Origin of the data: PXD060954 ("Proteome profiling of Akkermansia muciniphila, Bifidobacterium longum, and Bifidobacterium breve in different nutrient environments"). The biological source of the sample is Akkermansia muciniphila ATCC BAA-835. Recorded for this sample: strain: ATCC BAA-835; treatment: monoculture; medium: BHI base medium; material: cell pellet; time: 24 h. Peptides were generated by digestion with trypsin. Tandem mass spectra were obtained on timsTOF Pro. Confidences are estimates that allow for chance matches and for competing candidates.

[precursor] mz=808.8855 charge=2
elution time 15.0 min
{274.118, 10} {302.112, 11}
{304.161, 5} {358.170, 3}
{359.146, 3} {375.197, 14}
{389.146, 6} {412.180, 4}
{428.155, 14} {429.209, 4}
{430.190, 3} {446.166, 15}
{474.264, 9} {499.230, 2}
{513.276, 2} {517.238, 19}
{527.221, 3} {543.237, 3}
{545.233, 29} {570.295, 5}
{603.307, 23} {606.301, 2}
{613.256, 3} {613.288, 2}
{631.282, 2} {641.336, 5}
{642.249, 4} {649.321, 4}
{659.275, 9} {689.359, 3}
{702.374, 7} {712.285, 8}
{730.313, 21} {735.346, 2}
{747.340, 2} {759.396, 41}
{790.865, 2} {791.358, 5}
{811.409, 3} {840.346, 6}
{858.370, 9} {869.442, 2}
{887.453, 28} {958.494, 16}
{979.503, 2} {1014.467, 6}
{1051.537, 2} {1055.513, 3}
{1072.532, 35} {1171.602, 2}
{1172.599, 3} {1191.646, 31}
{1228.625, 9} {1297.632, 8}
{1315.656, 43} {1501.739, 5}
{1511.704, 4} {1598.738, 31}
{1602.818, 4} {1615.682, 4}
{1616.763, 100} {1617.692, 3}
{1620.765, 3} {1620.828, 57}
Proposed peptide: DWSGVNAQGVEVAER (confidence 99%)
Theoretical neutral mass: 1615.7590 Da
Precursor mass error: -1.6 ppm
From protein: Histidinol dehydrogenase (Amuc_1714, B2UMH6)
Position in protein: 104-118
Organism: Akkermansia muciniphila
Peaks accounted for: 304.161 -> y_2, 375.197 -> y_3, 474.264 -> y_4, 603.307 -> y_5, 702.374 -> y_6, 759.396 -> y_7, 887.453 -> y_8, 958.494 -> y_9, 1072.532 -> y_10, 1171.602 -> y_11, 1228.625 -> y_12, 1315.656 -> y_13, 1501.739 -> y_14, 302.112 -> b_2, 389.146 -> b_3, 446.166 -> b_4, 545.233 -> b_5, 659.275 -> b_6, 730.313 -> b_7, 858.370 -> b_8, 1014.467 -> b_10, 358.170 -> y_3-NH3, 869.442 -> y_8-H2O, 1055.513 -> y_10-NH3, 606.301 -> y_12-NH3 2+, 649.321 -> y_13-H2O 2+, 428.155 -> b_4-H2O, 527.221 -> b_5-H2O, 642.249 -> b_6-NH3, 274.118 -> a_2, 517.238 -> a_5, 631.282 -> a_6, 1616.763 -> prec